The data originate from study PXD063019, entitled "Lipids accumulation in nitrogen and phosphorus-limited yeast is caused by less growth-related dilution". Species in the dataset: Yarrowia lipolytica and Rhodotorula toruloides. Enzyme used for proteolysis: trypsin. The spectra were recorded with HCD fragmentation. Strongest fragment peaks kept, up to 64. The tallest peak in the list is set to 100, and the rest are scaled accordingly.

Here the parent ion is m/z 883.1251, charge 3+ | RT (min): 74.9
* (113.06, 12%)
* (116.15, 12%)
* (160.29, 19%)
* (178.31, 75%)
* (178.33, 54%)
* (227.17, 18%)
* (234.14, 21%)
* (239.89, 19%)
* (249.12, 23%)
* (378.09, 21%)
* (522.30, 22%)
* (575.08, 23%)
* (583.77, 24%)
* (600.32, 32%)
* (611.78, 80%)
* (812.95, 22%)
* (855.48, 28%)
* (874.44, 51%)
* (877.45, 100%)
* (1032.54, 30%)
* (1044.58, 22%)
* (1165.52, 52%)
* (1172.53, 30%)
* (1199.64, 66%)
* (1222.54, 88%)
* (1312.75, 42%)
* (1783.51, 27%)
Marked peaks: {"int LI": 227.17, "y2": 234.14, "b12++": 600.32, "y12++": 611.78, "b8": 855.48, "precursor-NH3+++": 877.45, "y11": 1165.52, "b12": 1199.64, "y12": 1222.54, "b13": 1312.75}
Call: RGWVVSVASTVGLIGPGHMSAYTSSK - 0.60